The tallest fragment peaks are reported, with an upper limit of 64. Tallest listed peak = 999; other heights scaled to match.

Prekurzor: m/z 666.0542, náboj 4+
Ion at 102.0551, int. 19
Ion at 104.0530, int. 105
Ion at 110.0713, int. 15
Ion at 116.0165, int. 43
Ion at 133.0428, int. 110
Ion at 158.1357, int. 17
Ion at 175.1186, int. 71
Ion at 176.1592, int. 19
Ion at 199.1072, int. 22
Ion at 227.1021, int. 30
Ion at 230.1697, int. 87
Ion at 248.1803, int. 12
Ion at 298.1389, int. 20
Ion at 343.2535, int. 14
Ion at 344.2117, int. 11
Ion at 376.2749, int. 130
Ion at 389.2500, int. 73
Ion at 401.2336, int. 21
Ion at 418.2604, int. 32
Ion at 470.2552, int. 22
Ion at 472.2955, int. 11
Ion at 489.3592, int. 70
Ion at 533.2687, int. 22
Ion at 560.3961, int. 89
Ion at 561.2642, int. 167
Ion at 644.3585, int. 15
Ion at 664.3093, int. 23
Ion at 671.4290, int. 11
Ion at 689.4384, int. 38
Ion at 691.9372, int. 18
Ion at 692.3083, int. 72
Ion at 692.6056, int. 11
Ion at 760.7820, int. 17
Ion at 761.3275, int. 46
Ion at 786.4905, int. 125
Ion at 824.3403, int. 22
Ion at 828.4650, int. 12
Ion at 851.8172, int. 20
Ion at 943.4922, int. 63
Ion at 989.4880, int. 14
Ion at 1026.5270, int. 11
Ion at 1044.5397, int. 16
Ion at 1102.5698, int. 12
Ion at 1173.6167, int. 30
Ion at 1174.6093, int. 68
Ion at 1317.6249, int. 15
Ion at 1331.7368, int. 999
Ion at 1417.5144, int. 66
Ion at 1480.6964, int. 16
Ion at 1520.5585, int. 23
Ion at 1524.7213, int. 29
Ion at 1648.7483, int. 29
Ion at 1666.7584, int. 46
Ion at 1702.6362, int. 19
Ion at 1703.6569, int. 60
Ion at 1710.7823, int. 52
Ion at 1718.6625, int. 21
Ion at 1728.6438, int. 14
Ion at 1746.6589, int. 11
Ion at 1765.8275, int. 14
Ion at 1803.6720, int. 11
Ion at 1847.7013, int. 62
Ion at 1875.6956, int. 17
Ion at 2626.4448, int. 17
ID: (tmt)-NGC(cam)MC(cam)VGEGANMPTEPEAIK(tmt) + a potassium ion in place of a proton (+37.956 Da) (site open), probability 0.90
Marked peaks: 102.0551 is imm E | 104.0530 is imm M | 133.0428 is imm C(cam) | 230.1697 is cleaved tag | 298.1389 is PEA internal | 344.2117 is b1 | 376.2749 is y1 | 401.2336 is b2 | 489.3592 is y2 | 533.2687 is a3 | 560.3961 is y3 | 561.2642 is b3 | 664.3093 is a4 | 671.4290 is y4-H2O | 689.4384 is y4 | 692.3083 is b4 | 786.4905 is y5 | 1417.5144 is b11 | 1710.7823 is y14 | 1718.6625 is a14 | 1728.6438 is b14-H2O | 1746.6589 is b14 | 1847.7013 is a15 | 1875.6956 is b15

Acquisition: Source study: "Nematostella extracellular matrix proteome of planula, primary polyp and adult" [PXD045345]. This one is from Nematostella vectensis. Sample details: material: decellularized mesoglea (extracellular matrix). Proteins were proteolysed with trypsin. MS used: Q Exactive.